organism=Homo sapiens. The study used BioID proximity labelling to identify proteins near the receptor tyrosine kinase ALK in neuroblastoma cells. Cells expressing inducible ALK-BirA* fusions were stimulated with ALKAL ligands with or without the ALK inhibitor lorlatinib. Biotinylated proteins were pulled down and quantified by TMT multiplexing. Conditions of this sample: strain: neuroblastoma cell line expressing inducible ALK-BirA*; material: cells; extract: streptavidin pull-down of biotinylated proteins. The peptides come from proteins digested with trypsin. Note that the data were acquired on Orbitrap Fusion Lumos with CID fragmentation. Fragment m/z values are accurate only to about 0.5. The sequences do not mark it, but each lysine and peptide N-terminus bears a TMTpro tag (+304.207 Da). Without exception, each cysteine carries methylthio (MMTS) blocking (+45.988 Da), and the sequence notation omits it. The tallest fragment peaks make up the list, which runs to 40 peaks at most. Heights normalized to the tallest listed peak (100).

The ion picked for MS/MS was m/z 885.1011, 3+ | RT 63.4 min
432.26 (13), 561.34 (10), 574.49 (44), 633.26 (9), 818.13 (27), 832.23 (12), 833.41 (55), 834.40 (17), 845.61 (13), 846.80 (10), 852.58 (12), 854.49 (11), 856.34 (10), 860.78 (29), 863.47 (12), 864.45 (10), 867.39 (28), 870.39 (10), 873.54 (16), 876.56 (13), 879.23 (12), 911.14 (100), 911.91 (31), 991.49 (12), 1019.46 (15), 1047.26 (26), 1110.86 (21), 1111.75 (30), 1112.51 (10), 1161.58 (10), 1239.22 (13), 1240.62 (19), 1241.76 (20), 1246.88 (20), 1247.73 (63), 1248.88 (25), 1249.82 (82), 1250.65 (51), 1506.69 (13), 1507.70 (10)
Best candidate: ENGIN[Deamidated]GELTSADRETAEEVSAR
Posterior probability: 0.65
Alternative assignments: EN[Deamidated]GINGELTSADRETAEEVSAR (confidence 0.25)
Protein match: Microtubule-associated protein 2 (MAP2, P11137)
Protein positions: 72-93
Organism: Homo sapiens
Precursor neutral mass: 2652.281 Da
Marked peaks (top candidate):
432.26	y4
561.34	y5
574.49	y10++
818.13	y15++
832.23	b13++
833.41	b5
834.40	b5 iso1
873.54	y16-H2O++ or b6-NH3
879.23	parent-H2O+++
911.14	y17++
991.49	y9
1019.46	b7
1047.26	b17++
1110.86	y21++
1111.75	b18++
1506.69	b12
1507.70	b12 iso1